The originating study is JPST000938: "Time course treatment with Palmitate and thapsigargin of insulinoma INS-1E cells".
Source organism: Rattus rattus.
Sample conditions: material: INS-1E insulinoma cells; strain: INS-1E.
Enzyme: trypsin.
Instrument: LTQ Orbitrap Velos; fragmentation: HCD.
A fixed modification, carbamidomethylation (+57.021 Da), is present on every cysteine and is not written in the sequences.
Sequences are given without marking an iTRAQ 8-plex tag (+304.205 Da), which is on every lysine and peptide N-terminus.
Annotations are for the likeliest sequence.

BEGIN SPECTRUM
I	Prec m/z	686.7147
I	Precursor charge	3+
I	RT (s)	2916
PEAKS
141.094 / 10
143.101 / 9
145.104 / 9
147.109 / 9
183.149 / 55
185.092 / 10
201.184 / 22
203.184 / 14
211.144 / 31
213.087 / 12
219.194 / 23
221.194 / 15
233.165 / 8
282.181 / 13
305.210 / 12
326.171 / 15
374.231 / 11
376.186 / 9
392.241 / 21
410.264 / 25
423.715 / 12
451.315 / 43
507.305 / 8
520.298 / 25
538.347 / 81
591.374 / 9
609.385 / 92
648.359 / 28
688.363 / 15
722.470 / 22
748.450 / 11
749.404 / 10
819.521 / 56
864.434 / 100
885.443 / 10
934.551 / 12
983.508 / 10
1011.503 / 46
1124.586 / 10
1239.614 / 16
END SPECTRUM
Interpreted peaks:
451.315	y1 +K
538.347	y2 +S
609.385	y3 +A
722.470	y4 +L
819.521	y5 +P
410.264	y5^2
934.551	y6 +D
392.241	b1 +S
520.298	b2 +Q
648.359	b3 +Q
749.404	b4 +T
864.434	b5 +D
1011.503	b6 +F
1124.586	b7 +I
1239.614	b8 +D
591.374	y3-H2O
983.508	a6
183.149	internal-PL-CO
185.092	internal-DP-CO
211.144	internal-PL
213.087	internal-DP
282.181	internal-PLA
326.171	internal-IDP
376.186	internal-DFI
305.210	intact tag
Candidate peptides:
1) SQQTDFIDPLASK	99%
Chemical formula: C77[13C]14H148N22[15N]2O29; Calculated monoisotopic mass: 2057.1254 Da; Precursor error: -1.5 ppm; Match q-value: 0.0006; Precursor neutral mass: 2057.122 Da